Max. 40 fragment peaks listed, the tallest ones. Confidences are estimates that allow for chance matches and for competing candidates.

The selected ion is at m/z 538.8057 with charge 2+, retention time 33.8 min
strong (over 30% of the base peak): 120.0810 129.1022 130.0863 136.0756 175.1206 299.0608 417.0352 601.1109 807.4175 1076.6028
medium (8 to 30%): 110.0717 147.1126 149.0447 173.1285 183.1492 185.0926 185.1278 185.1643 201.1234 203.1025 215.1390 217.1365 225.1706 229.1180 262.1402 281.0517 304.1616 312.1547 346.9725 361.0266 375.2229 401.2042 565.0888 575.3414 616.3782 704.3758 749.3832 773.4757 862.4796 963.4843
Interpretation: RIPLYVC[Carbamidomethyl]R
Est. probability: 65%
Close rivals: ISEKEKVDK as its M+1 isotope, probability 5%; none of these, probability 30%
The fragments do not clearly separate these candidates.
Measured neutral mass: 1075.597 Da
Interpreted peaks (first sequence): y1 +R = 175.1206, y6 = 807.4175, p = 1076.6028, Y immonium = 136.0756

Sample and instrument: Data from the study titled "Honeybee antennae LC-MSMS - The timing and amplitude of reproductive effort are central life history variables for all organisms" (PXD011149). This one is from Apis mellifera. enzyme=trypsin. The instrument used was Q Exactive.